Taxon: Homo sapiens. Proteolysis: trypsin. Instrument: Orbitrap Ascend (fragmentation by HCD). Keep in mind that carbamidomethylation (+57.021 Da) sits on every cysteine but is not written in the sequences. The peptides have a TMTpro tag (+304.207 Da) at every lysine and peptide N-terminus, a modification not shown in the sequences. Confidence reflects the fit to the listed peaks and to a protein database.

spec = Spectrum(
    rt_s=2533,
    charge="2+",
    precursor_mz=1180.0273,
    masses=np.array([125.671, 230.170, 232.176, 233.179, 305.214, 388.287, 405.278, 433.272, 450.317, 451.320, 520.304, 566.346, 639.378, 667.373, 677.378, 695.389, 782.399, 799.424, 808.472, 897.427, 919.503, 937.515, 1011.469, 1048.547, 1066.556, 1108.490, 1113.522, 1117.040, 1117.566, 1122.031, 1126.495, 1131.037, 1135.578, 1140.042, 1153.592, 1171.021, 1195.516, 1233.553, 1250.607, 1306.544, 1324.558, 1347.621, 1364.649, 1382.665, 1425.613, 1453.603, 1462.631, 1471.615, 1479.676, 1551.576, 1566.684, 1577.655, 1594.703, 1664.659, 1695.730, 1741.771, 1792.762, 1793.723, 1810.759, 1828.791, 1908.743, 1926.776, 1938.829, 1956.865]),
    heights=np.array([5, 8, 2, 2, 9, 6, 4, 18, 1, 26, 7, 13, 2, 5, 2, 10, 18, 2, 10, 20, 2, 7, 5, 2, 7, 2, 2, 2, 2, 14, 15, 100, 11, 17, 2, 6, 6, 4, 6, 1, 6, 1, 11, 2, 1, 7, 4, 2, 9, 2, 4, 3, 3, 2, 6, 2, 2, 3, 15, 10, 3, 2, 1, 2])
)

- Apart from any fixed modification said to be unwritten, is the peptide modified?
  Yes. On the peptide: phosphorylation on S8.

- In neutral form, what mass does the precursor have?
  2358.040 Da. Working: subtract the proton mass 1.00728 from the m/z, then multiply by 2.

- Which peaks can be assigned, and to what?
  precursor-H3PO4++ 1131.037 | y_1 451.320 | b_5 897.427 | b_1 433.272 | b_4 782.399 | b_7 1126.495 | b_13-H3PO4 1810.759 | y_2 566.346 | y_9-H3PO4 1364.649 | y_7-H3PO4 1135.578 | y_13-H3PO4 1828.791 | y_4 808.472 | y_3 695.389 | cleaved tag 305.214 | y_10-H3PO4 1479.676 | y_6 1066.556 | y_5 937.515 | b_10-H3PO4 1453.603 | b_2 520.304 | b_8-H3PO4 1195.516 | precursor-H2O++ 1171.021 | y_8-H3PO4 1250.607 | b_9-H3PO4 1324.558 | b_12-H3PO4 1695.730 | b_6 1011.469 | b_3 667.373 | a_1 405.278 | y_7 1233.553 | b_11-H3PO4 1566.684 | y_9 1462.631 | b_13 1908.743 | y_11-H3PO4 1594.703 | y_10 1577.655 | y_6-H2O 1048.547 | b_10 1551.576 | y_12-H3PO4 1741.771 | a_3 639.378 | y_5-H2O 919.503 | y_13 1926.776 | y_3-H2O 677.378 | b_7-H2O 1108.490 | b_11 1664.659

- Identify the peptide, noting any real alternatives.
  1) QSFDDNDS(+79.97)EELEDK (prob. 99%)

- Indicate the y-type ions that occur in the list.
  y1, y2, y3, y4, y5, y6, y7, y9, y10 and y13.

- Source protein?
  Eukaryotic translation initiation factor 5B (EIF5B, O60841), residues 106 to 119.

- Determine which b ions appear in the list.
  b1, b2, b3, b4, b5, b6, b7, b10, b11 and b13.

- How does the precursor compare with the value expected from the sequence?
  m/z (calc) = 1180.0271; error = +0.1 ppm.